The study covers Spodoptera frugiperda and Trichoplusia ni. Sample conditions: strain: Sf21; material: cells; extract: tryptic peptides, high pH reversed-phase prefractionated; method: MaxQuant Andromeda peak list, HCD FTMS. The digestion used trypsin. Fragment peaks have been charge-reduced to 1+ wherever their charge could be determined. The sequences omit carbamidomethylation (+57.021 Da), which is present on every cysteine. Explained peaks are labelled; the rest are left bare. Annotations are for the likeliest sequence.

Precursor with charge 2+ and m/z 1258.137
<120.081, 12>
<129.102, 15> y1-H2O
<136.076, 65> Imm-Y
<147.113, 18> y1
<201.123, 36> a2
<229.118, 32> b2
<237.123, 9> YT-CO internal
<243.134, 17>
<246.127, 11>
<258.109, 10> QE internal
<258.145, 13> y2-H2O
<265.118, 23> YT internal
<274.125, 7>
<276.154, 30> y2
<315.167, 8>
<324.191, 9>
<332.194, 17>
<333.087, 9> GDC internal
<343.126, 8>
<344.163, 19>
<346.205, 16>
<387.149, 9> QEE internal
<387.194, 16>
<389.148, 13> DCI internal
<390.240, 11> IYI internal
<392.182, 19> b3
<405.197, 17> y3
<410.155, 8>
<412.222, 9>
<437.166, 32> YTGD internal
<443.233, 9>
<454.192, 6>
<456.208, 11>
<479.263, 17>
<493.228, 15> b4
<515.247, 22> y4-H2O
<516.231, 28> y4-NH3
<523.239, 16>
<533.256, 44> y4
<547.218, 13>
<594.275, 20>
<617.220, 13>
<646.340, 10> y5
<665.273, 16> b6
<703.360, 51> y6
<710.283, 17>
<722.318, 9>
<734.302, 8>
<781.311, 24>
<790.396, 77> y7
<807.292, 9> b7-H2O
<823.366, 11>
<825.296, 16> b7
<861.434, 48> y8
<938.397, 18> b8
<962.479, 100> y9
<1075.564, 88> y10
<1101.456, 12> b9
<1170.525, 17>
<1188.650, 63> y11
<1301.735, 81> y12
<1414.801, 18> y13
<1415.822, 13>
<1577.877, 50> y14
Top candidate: DIYTGDCIYILIITASGIQEEK (99%)
Molecular formula: C112H179N25O38S
Calculated mass: 2514.2564 Da
Explained intensity: 76%
Bonds covered: 19 of 21
Source protein: Proteasome subunit beta type-1 (LOC118265820, A0A2H1W3L5)
Protein positions: 205-226
Taxon: Spodoptera frugiperda